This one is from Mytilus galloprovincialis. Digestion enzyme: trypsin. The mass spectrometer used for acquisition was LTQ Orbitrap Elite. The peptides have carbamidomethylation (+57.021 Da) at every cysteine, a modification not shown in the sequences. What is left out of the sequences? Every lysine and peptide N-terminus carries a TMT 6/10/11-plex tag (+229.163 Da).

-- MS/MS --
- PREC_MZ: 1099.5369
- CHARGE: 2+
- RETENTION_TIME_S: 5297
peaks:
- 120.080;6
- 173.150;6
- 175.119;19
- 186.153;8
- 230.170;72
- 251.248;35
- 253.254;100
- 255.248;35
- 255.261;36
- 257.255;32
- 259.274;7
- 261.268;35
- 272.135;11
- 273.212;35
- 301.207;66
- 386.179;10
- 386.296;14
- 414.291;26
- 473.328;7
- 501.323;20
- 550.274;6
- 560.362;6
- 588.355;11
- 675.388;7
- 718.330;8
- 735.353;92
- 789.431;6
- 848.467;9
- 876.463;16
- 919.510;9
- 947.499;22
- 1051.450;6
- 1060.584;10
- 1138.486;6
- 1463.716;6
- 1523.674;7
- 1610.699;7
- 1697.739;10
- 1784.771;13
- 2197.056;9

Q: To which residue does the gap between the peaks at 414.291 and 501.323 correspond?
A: The gap is 87.032, which matches serine (S), residue mass 87.032.

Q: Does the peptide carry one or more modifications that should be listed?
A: None.

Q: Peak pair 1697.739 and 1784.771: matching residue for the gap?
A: The separation is 87.032, consistent with serine (S) at residue mass 87.032.

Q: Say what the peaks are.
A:
| m/z | ion |
|---|---|
| 120.080 | imm. F |
| 175.119 | y1 |
| 230.170 | cleaved tag |
| 272.135 | y2-NH3 |
| 273.212 | a1 |
| 301.207 | b1 |
| 386.179 | y3-NH3 |
| 386.296 | a2 |
| 414.291 | b2 |
| 473.328 | a3 |
| 501.323 | b3 |
| 550.274 | y4 |
| 560.362 | a4 |
| 588.355 | b4 |
| 675.388 | b5 |
| 718.330 | y6-NH3 |
| 735.353 | y6 |
| 789.431 | b7 |
| 848.467 | a8 |
| 876.463 | b8 |
| 919.510 | a9 |
| 947.499 | b9 |
| 1051.450 | y10 |
| 1060.584 | b10 |
| 1138.486 | y11 |
| 1463.716 | b15 |
| 1523.674 | y16 |
| 1697.739 | y18 |
| 1784.771 | y19 |

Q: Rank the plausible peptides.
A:
#1 ALSSSGGSALSSGGDGQFNNR, 99%

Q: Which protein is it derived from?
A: Elongation factor 1-delta (MGAL_10B031759, A0A8B6E013), residues 58 to 78.

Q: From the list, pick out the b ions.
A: b1, b2, b3, b4, b5, b7, b8, b9, b10 and b15.

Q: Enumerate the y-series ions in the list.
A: y1, y4, y6, y10, y11, y16, y18 and y19.